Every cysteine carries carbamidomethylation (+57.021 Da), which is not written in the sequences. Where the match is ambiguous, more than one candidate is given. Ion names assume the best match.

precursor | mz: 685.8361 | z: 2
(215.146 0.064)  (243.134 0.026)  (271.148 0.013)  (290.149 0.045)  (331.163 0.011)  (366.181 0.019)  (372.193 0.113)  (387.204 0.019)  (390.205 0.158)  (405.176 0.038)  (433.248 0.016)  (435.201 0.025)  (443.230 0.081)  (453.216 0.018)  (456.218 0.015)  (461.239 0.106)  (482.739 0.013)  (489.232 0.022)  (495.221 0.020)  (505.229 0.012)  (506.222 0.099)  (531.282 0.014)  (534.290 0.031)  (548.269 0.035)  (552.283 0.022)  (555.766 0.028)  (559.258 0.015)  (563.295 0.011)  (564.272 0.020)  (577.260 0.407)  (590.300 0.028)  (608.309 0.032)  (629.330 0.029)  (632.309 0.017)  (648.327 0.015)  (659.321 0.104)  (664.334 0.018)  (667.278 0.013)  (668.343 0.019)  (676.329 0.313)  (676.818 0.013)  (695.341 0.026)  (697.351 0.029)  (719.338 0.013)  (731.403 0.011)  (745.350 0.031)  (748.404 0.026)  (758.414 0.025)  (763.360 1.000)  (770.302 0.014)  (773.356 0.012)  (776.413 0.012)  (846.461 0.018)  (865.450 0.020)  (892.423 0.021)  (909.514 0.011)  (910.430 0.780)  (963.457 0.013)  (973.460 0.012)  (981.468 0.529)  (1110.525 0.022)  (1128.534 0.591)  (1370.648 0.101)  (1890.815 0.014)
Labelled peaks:
  290.149 y2 +DR
  405.176 y3 +D
  506.222 y4 +T
  577.260 y5 +A
  676.329 y6 +V
  763.360 y7 +S
  910.430 y8 +F
  981.468 y9 +A
  1128.534 y10 +F
  243.134 b2 +EI
  390.205 b3 +F
  461.239 b4 +A
  608.309 b5 +F
  695.341 b6 +S
  865.450 b8 +VA
  745.350 y7-H2O
  892.423 y8-H2O
  963.457 y9-H2O
  1110.525 y10-H2O
  555.766 y10-H2O++
  372.193 b3-H2O
  443.230 b4-H2O
  590.300 b5-H2O
  433.248 a4
  366.181 FAF internal
  453.216 FAFS internal
Sequence: EIFAFSVATDDR, probability 99%
Mods: none; Molecular formula: C61H91N15O21; Precursor error: +4.6 ppm; Share of listed intensity explained: 84%; Backbone bonds with an ion: 9 of 11; Neutral mass: 1369.658 Da

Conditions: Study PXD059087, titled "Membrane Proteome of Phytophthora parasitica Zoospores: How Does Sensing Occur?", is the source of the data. Sample from Phytophthora nicotianae. Recorded for this sample: material: zoospore flagella membrane fraction; time: zoospore stage; medium: V8 liquid medium, then 2% water agar for 7 days, zoospores released in water; extract: membrane-enriched (Mem-PER), SDS-PAGE gel band in-gel tryptic digest. Digestion enzyme: trypsin. Analysis was carried out on timsTOF Pro.